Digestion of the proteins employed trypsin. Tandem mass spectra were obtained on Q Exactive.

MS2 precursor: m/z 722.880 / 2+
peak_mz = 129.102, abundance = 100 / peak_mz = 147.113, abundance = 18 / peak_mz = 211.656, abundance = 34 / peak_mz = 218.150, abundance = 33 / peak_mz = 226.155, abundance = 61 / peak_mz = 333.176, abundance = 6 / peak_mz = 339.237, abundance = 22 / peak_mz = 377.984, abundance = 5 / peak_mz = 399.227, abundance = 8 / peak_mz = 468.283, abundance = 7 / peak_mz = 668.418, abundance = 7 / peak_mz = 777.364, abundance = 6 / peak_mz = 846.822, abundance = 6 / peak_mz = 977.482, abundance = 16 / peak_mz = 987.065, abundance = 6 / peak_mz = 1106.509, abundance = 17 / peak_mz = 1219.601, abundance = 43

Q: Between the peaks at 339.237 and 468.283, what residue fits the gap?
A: The spacing comes out at 129.046. That corresponds to glutamate (E), residue mass 129.043.

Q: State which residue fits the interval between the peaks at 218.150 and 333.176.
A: Subtraction gives 115.026, which matches the residue mass of aspartate (D) (115.027).

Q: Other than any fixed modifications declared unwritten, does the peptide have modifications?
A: No.

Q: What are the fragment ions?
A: y1 at 147.113; y2 at 218.150; y3 at 333.176; y7 at 777.364; y9 at 977.482; y10 at 1106.509; y11 at 1219.601; b2 at 226.155; b3 at 339.237; b4 at 468.283; b7^2 at 399.227; y1-H2O at 129.102

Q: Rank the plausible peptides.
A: {"PKIETVEISDDAK": 0.99}